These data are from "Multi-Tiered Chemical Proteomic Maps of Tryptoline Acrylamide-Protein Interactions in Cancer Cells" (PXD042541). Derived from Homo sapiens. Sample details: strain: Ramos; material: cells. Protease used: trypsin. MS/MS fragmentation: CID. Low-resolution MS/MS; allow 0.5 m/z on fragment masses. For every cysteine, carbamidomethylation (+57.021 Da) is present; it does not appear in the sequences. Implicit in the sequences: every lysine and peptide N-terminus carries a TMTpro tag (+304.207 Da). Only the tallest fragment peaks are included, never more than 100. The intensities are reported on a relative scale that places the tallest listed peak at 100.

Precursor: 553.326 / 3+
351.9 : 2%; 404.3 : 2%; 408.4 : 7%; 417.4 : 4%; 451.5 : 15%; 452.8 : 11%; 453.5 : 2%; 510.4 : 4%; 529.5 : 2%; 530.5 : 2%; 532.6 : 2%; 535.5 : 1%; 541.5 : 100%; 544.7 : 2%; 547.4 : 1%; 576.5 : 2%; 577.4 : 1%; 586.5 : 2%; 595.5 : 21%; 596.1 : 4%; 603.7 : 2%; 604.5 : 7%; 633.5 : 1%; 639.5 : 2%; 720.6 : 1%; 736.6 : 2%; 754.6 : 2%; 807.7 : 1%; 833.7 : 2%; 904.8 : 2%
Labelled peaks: 451.5: y1+, 639.5: y3+, 754.6: y4+, 833.7: b5+, 417.4: b5++, 452.8: b6++, 510.4: b7++, 604.5: b9++, 736.6: y4-H2O+, 408.4: b5-H2O++, 595.5: b9-H2O++
Best hit: SQLSLADSTK, probability 90%
Chemical formula: C59[13C]14H126N14[15N]4O24
Theoretical neutral mass: 1656.9543 Da
Share of listed intensity explained: 37%
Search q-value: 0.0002
From protein: Coiled-coil domain-containing protein 71L (CCDC71L, Q8N9Z2)
Location: 45-54
Protein's organism: Homo sapiens
Measured neutral mass: 1656.956 Da